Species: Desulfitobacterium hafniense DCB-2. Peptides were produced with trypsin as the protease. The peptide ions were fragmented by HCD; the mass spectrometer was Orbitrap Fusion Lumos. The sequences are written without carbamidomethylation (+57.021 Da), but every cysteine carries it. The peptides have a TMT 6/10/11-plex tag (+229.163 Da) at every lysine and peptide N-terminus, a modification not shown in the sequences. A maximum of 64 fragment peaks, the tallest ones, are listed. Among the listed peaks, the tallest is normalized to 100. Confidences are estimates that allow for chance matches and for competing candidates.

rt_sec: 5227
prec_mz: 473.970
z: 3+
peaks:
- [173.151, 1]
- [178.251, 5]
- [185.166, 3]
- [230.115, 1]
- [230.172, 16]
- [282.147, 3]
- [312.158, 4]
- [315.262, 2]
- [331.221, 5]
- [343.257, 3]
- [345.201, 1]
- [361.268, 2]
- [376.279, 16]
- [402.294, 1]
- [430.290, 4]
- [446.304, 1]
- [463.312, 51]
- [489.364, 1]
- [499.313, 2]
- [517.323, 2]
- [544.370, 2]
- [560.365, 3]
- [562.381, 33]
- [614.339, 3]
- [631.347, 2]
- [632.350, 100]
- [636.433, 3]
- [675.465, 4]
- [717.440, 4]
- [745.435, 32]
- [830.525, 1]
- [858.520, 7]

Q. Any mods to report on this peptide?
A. Negative.

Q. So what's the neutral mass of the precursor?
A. 1418.888 Da, where the mass equals 3 times (m/z − 1.00728).

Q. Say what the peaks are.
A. 376.279 -> y1+ +K | 463.312 -> y2+ +S | 562.381 -> y3+ +V | 675.465 -> y4+ +I | 331.221 -> b1+ +T | 430.290 -> b2+ +V | 517.323 -> b3+ +S | 632.350 -> b4+ +D | 745.435 -> b5+ +I | 858.520 -> b6+ +I | 544.370 -> y3-H2O+ | 499.313 -> b3-H2O+ | 614.339 -> b4-H2O+ | 402.294 -> a2+ | 717.440 -> a5+ | 830.525 -> a6+ | 230.172 -> tag ion

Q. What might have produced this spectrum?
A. TVSDIIVSK (0.99)

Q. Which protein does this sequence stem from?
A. Binding-protein-dependent transport systems inner membrane component (Dhaf_3020, B8FZY2), residues 85 to 93.

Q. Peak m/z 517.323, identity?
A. m/z 517.323 is due to b3+, that is, the first 3 residues (TVS), charge 1+.

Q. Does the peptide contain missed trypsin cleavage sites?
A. No, none.

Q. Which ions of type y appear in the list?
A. y1, y2, y3 and y4.